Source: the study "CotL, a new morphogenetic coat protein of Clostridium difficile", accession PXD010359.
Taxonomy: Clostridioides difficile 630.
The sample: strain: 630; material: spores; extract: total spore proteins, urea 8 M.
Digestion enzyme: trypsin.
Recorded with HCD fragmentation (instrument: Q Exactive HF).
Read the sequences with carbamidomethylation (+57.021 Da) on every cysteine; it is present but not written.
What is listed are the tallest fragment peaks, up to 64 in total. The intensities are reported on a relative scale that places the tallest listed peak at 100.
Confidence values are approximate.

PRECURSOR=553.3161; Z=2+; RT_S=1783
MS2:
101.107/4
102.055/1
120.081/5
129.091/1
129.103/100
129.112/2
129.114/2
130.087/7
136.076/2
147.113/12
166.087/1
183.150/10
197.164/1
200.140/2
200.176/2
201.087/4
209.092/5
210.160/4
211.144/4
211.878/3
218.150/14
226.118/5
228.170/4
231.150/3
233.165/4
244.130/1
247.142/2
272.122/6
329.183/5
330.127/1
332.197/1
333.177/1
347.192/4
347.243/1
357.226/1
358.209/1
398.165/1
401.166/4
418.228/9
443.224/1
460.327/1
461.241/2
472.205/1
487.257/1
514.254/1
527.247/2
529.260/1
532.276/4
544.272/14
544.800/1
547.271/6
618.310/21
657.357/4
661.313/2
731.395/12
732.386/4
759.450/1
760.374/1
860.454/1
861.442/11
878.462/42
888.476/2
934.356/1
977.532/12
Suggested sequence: KVFIAEAEAK
Estimated probability: 99%
Share of listed intensity explained: 79%
Cleavages seen: 9 of 9
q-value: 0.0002
Taxon: Clostridioides difficile
Measured neutral mass: 1104.618 Da
Marked peaks: a1 at 101.11; immonium E at 102.06; immonium F at 120.08; y1-H2O at 129.10; y1-NH3 at 130.09; y1 at 147.11; y2-H2O at 200.14; a2 at 200.18; internal-AE at 201.09; b2-H2O at 210.16; b2-NH3 at 211.14; y2 at 218.15; b2 at 228.17; internal-VF at 247.14; internal-AEA at 272.12; y3-H2O at 329.18; internal-EAE at 330.13; internal-FIA at 332.20; y3 at 347.19; a3 at 347.24; b3-H2O at 357.23; b3-NH3 at 358.21; internal-AEAE at 401.17; y4 at 418.23; internal-FIAE at 461.24; y5-H2O at 529.26; prec-NH3²⁺ at 544.80; y5 at 547.27; y6 at 618.31; y7 at 731.40; b7 at 759.45; y8-H2O at 860.45; y8-NH3 at 861.44; y8 at 878.46; b8 at 888.48; y9 at 977.53